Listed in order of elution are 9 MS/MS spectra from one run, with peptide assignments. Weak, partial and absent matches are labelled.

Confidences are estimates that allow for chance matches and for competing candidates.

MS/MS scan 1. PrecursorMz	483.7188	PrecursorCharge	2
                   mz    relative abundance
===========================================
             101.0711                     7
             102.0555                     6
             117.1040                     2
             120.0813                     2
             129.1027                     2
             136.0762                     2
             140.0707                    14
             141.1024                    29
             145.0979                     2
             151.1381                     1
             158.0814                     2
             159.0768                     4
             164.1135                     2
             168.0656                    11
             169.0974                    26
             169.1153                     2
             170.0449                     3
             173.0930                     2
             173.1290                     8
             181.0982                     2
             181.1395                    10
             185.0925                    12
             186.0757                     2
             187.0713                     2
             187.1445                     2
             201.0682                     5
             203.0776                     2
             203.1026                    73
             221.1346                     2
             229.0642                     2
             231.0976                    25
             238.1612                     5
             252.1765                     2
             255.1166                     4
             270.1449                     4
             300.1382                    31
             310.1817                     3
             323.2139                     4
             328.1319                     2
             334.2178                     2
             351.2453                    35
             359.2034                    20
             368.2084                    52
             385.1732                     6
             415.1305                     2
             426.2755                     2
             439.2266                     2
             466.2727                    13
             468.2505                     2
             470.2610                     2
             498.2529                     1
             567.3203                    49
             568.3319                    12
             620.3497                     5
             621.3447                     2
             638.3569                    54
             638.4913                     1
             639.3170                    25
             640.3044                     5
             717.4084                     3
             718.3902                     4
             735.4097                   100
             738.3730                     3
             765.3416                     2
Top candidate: C[+125.0477]VAEEER[+6.0201]
Assignment confidence: likely, 65%
Assignments: {"102.0555": "imm(E)", "164.1135": "y1-NH3", "181.1395": "y1", "201.0682": "a1", "300.1382": "a2", "310.1817": "y2", "328.1319": "b2", "439.2266": "y3", "738.3730": "y6"}

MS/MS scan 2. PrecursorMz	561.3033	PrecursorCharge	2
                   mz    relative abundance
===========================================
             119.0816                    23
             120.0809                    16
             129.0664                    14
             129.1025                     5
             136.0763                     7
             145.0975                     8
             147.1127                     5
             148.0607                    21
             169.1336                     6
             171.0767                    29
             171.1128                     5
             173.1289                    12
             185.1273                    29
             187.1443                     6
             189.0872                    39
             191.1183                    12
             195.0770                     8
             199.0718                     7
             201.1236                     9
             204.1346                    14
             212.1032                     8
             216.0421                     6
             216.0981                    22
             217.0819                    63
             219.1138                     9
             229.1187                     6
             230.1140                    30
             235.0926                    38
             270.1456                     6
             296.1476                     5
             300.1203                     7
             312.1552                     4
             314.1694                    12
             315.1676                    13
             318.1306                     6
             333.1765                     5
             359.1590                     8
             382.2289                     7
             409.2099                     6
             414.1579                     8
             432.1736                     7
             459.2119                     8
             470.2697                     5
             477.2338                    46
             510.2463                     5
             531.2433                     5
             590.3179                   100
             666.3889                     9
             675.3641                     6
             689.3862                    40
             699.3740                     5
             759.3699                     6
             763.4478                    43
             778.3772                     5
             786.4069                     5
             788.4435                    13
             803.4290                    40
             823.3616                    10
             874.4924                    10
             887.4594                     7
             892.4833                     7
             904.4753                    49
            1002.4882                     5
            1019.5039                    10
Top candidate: TQEPPVDLSK(+8.01)
Assignment confidence: long shot, 30%
Assignments: {"212.1032": "b2-H2O", "230.1140": "b2", "359.1590": "b3", "382.2289": "y7^2", "470.2697": "y4", "666.3889": "y6", "763.4478": "y7", "874.4924": "y8-H2O", "892.4833": "y8"}

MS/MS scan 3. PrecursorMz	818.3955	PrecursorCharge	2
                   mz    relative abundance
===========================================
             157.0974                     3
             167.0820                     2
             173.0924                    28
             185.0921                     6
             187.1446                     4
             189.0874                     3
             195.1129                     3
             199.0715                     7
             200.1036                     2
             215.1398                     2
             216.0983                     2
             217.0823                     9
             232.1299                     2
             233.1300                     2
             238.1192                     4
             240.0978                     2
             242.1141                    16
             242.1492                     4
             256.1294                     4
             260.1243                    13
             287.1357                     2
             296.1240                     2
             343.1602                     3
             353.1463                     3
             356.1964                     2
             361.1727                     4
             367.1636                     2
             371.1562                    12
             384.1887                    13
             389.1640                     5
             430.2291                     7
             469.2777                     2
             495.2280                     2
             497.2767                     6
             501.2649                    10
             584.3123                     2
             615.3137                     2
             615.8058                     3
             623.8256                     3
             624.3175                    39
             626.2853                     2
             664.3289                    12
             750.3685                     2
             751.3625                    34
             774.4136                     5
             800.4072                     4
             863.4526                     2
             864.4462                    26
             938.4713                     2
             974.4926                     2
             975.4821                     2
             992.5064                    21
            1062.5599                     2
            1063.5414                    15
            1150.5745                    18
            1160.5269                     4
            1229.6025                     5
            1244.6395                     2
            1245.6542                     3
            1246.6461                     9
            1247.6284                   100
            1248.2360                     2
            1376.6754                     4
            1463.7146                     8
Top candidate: TASEPSAQLSYASTGR(+10.01)
Assignment confidence: near certain, 99%
PTMs: a heavy SILAC label on R16
Monoisotopic mass: 1634.7775 Da
Share of listed intensity explained: 84%
Bond coverage: 12 of 15
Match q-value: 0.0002
From protein: Exocyst complex component 4 (EXOC4, Q96A65)
Residues: 408-423
Assignments: {"157.0974": "internal-PS-CO", "167.0820": "internal-PS-H2O", "173.0924": "b2", "185.0921": "internal-PS", "189.0874": "internal-ST", "199.0715": "internal-SE-H2O", "200.1036": "internal-AQ", "217.0823": "internal-SE", "232.1299": "a3", "238.1192": "internal-PSA-H2O", "242.1141": "b3-H2O", "242.1492": "y2", "256.1294": "internal-PSA", "260.1243": "b3", "287.1357": "internal-SAQ", "361.1727": "a4", "371.1562": "b4-H2O", "384.1887": "internal-PSAQ", "389.1640": "b4", "430.2291": "y4", "501.2649": "y5", "615.3137": "y12-H2O^2", "615.8058": "y12-NH3^2", "624.3175": "y12^2", "626.2853": "b7-H2O", "664.3289": "y6", "751.3625": "y7", "864.4462": "y8", "974.4926": "y9-H2O", "975.4821": "y9-NH3", "992.5064": "y9", "1063.5414": "y10", "1150.5745": "y11", "1247.6284": "y12", "1376.6754": "y13", "1463.7146": "y14"}

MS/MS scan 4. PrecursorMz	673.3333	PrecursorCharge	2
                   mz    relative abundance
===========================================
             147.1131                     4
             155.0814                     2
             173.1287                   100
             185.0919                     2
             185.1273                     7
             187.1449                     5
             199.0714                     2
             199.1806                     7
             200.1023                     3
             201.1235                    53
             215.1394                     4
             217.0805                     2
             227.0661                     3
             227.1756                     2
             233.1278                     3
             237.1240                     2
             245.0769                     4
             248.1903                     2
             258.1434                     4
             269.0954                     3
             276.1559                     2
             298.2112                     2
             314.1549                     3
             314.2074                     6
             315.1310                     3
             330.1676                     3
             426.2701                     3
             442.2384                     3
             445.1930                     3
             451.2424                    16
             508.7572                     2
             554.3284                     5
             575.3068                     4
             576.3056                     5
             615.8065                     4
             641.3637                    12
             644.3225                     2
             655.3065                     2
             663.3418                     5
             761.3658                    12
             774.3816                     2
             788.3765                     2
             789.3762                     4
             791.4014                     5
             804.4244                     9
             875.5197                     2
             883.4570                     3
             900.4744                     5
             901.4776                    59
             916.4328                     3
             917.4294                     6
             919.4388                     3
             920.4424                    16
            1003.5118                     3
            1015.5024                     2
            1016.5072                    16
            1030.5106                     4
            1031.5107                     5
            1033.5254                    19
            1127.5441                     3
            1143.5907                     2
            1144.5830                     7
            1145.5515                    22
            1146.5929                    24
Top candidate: SLEDPYSQQIR(+10.01)
Assignment confidence: near certain, 99%
PTMs: a heavy SILAC label on R11
Monoisotopic mass: 1344.6549 Da
Share of listed intensity explained: 61%
Bond coverage: 9 of 10
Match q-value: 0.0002
From protein: Integrator complex subunit 7 (INTS7, Q9NVH2)
Residues: 930-940
Assignments: {"173.1287": "a2", "185.1273": "y1", "201.1235": "b2", "217.0805": "internal-ED-CO", "227.0661": "internal-ED-H2O", "245.0769": "internal-ED", "298.2112": "y2", "330.1676": "b3", "426.2701": "y3", "442.2384": "y7-H2O^2", "445.1930": "b4", "451.2424": "y7^2", "508.7572": "y8^2", "554.3284": "y4", "641.3637": "y5", "804.4244": "y6", "901.4776": "y7", "1016.5072": "y8", "1127.5441": "y9-H2O", "1145.5515": "y9"}

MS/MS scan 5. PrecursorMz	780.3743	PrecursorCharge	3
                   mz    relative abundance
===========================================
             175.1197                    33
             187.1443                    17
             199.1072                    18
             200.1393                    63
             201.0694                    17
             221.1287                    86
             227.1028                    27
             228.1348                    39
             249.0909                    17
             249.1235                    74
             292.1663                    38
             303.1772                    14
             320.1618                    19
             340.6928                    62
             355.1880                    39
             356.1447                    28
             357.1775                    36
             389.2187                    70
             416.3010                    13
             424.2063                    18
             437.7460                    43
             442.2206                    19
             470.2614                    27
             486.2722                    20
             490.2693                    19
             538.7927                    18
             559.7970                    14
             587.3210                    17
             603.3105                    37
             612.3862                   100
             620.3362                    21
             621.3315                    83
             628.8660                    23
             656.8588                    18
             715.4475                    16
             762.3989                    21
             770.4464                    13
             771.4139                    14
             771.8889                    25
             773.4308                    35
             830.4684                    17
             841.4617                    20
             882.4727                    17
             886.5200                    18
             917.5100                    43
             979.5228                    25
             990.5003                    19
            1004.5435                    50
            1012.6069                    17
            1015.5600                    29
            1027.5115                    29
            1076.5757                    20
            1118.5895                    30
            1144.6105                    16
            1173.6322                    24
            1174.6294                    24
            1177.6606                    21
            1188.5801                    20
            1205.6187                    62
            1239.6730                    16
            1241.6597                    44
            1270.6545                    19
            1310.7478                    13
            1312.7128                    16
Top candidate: NIELIC[+125.0477]QENEGENDPVLQR via the M+1 peak
Assignment confidence: very likely, 90%
From protein: Microtubule-associated protein RP/EB family member 1 (MAPRE1, Q15691)
Residues: 223-241
Assignments: {"175.1197": "y1", "200.1393": "a2", "228.1348": "b2", "303.1772": "y2", "357.1775": "b3", "470.2614": "b4", "612.3862": "y5", "841.4617": "y7", "1027.5115": "y9"}

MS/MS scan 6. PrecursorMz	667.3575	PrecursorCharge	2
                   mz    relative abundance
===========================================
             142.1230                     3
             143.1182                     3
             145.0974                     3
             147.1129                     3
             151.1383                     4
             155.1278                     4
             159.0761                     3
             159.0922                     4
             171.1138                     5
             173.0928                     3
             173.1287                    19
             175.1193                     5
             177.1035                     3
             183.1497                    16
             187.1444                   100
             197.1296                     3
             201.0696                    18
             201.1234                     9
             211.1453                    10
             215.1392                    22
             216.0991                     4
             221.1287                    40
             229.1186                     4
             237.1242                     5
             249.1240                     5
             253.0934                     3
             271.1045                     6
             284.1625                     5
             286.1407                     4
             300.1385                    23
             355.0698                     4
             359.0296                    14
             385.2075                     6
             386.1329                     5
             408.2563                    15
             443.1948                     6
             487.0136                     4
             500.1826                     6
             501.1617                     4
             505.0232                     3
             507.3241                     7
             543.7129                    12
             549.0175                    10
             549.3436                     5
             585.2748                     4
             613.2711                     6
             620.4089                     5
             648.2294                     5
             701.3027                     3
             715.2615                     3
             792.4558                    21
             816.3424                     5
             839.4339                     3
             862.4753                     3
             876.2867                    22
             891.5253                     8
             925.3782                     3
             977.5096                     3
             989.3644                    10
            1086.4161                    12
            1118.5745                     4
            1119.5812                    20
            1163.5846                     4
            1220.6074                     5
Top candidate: TIC[+125.0477]VGDIVWAK[+4.0251]
Assignment confidence: likely, 80%
Assignments: {"151.1383": "y1", "159.0922": "imm(W)", "187.1444": "a2", "197.1296": "b2-H2O", "215.1392": "b2", "286.1407": "internal-GDI", "385.2075": "internal-VGDI", "408.2563": "y3", "443.1948": "b3", "500.1826": "internal-C[+125.0477]VGD", "507.3241": "y4", "620.4089": "y5", "792.4558": "y7", "891.5253": "y8", "1119.5812": "y9"}

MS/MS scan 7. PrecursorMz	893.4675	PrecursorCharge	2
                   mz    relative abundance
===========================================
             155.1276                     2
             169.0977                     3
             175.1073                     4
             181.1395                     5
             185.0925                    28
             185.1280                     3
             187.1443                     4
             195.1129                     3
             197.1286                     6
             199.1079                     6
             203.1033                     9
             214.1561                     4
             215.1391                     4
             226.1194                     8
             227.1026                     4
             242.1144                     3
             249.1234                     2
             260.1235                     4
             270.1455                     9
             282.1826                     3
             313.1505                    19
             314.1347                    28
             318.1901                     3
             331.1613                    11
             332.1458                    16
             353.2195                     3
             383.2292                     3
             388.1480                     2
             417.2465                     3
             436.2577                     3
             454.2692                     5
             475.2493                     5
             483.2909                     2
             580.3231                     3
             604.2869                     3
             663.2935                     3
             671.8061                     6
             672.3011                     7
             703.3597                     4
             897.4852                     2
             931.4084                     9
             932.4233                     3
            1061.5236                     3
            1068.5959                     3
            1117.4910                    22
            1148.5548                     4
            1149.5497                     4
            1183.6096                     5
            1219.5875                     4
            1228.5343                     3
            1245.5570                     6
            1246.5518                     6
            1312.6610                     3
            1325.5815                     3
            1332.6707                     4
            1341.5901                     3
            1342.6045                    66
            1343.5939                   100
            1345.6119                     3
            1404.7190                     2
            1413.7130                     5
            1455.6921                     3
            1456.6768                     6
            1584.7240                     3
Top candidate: TPALALASGPC[+125.0477]VYVYK[+8.0142]
Assignment confidence: very likely, 90%
From protein: BBSome complex member BBS1 (BBS1, Q8NFJ9)
Residues: 101-116
Assignments: {"155.1276": "y1", "199.1079": "b2", "270.1455": "b3", "318.1901": "y2", "383.2292": "b4", "436.2577": "b5-H2O", "454.2692": "b5", "580.3231": "y4", "1061.5236": "y8", "1148.5548": "y9", "1149.5497": "y9 M+1", "1219.5875": "y10", "1332.6707": "y11"}

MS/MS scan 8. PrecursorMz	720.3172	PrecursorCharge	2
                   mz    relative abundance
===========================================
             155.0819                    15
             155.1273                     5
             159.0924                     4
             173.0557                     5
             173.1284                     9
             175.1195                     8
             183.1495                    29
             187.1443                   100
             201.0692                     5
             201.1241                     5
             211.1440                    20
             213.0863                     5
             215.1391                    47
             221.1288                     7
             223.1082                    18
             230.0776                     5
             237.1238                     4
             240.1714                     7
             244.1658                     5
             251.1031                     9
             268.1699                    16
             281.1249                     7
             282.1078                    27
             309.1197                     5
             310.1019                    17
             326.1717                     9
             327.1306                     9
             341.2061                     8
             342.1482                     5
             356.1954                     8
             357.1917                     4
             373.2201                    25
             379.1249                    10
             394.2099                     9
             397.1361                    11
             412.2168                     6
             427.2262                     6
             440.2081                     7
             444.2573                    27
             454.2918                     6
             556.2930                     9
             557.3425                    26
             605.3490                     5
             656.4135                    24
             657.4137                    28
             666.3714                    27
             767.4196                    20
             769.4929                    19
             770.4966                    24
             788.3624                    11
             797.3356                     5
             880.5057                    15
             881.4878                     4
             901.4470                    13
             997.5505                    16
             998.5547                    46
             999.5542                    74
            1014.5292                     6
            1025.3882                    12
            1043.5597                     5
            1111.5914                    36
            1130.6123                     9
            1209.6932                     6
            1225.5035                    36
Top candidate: unassigned

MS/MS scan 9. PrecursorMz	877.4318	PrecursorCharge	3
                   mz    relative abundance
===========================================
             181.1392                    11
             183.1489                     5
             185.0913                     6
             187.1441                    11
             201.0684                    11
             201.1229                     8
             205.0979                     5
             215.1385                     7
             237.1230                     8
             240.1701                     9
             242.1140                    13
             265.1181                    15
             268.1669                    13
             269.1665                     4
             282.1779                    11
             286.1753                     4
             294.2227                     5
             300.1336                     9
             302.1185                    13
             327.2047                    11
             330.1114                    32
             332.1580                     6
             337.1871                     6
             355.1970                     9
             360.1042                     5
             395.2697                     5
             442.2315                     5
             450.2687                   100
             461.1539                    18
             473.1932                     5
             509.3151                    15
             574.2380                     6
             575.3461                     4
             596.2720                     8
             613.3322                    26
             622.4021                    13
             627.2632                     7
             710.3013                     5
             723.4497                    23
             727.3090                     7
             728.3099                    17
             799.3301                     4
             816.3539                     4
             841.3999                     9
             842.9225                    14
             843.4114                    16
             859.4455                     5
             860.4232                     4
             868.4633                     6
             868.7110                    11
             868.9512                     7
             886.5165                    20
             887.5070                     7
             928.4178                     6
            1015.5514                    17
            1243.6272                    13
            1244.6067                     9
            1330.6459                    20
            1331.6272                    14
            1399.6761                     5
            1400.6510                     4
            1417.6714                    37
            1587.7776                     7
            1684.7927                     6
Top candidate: TC[+125.0477]MIATISPGISSC[+125.0477]EYTLNTLR[+6.0201]
Assignment confidence: very likely, 90%
From protein: Kinesin-like protein KIF2C (KIF2C, Q99661)
Residues: 559-580
Assignments: {"181.1392": "y1", "185.0913": "internal-SP", "187.1441": "internal-TI-CO", "201.1229": "internal-IS", "215.1385": "internal-TI", "237.1230": "internal-YT-CO", "242.1140": "internal-SPG", "265.1181": "internal-YT", "268.1669": "internal-PGI", "286.1753": "internal-IAT", "294.2227": "y2", "302.1185": "a2", "330.1114": "b2", "355.1970": "internal-ISPG", "360.1042": "internal-C[+125.0477]M", "395.2697": "y3", "442.2315": "internal-PGISS", "461.1539": "b3", "473.1932": "internal-C[+125.0477]MI", "509.3151": "y4", "574.2380": "b4", "622.4021": "y5", "627.2632": "b5-H2O", "723.4497": "y6", "728.3099": "b6-H2O", "841.3999": "b7-H2O", "842.9225": "y14^2", "886.5165": "y7", "928.4178": "b8-H2O", "1015.5514": "y8", "1243.6272": "y9", "1330.6459": "y10", "1399.6761": "y11-H2O", "1400.6510": "y11-NH3", "1417.6714": "y11", "1587.7776": "y13"}

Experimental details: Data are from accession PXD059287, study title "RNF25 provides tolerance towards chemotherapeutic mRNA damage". Sampled organism(s): Homo sapiens. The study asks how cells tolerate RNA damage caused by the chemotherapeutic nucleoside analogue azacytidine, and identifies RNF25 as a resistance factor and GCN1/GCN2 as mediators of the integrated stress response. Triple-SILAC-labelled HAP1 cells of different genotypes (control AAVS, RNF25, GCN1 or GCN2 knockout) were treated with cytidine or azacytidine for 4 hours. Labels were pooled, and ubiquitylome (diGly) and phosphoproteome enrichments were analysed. The sample: strain: HAP1; material: cells; dose: 5 µM; time: 4 hours; extract: diGly (ubiquitin remnant) peptide enrichment. The protease here was trypsin. Acquired on Q Exactive Plus with HCD.